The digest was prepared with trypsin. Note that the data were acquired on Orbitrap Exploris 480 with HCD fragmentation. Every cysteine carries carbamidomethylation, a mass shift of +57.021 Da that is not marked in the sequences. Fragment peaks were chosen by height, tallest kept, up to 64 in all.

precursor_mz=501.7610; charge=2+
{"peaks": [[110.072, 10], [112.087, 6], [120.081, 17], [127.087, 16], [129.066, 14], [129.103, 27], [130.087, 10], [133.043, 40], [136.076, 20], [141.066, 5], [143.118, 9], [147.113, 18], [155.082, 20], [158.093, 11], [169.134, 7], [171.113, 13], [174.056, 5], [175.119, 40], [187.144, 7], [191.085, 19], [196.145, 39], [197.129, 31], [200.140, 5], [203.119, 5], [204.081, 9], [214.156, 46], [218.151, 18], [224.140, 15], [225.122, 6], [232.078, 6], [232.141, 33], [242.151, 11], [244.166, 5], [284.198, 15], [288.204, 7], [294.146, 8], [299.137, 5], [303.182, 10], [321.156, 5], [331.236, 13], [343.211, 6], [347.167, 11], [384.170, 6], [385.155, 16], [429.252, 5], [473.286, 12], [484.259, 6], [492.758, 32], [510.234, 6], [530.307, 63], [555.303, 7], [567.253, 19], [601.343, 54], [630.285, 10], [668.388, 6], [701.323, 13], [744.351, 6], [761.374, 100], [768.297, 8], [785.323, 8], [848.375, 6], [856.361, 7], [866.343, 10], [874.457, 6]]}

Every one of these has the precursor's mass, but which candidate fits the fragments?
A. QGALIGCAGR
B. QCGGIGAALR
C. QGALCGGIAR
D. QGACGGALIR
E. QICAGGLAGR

Option E, QICAGGLAGR.

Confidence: high, 99%
Annotation: {"112.087": "immonium R-NH3", "129.066": "AG internal", "133.043": "immonium C(cam)", "143.118": "GL-CO internal", "158.093": "y1-NH3", "171.113": "GL internal", "175.119": "y1", "204.081": "CA-CO internal", "214.156": "a2", "224.140": "b2-H2O", "225.122": "b2-NH3", "232.078": "CA internal", "232.141": "y2", "242.151": "b2", "303.182": "y3", "384.170": "b3-H2O", "385.155": "b3-NH3", "473.286": "y5", "492.758": "prec-H2O^2", "530.307": "y6", "601.343": "y7", "744.351": "y8-NH3", "761.374": "y8", "874.457": "y9"}